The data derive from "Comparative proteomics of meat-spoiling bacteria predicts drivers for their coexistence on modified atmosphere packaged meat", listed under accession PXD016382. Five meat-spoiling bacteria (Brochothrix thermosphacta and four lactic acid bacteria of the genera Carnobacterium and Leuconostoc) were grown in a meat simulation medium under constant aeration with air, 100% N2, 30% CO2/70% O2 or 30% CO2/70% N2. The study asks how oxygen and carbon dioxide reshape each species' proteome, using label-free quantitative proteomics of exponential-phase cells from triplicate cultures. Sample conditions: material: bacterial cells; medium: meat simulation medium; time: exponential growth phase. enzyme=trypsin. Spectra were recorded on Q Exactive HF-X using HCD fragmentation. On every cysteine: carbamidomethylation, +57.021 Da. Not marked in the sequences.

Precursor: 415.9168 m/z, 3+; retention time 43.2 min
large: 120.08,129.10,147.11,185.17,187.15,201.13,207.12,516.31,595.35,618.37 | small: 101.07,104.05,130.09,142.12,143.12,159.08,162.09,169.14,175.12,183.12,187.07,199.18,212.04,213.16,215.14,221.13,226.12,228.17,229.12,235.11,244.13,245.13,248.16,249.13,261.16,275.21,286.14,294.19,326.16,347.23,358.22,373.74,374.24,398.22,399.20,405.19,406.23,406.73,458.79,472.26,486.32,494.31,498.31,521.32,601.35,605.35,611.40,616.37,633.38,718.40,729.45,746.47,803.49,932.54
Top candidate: TIDAVKPFLNK
Confidence: 99%
Formula: C58H96N14O16
Monoisotopic mass: 1244.7129 Da
Precursor mass error: +12.6 ppm
Matched intensity: 50%
Cleavages seen: 8 of 10
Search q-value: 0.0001
Organism: Brochothrix thermosphacta
Neutral mass: 1244.729 Da
Order taken from the database: T1-I2, A4-V5
What each peak is: immonium F (120.08), y_1-H2O (129.10), y_1-NH3 (130.09), y_1 (147.11), a_2 (187.15), b_2 (215.14), y_2-NH3 (244.13), y_2 (261.16), internal-DAV (286.14), internal-PFL (358.22), y_6++ (373.74), y_3 (374.24), y_8++ (458.79), internal-PFLN (472.26), internal-KPFL (486.32), y_9++ (516.31), y_4 (521.32), y_5-NH3 (601.35), y_5 (618.37), y_6-NH3 (729.45), y_6 (746.47)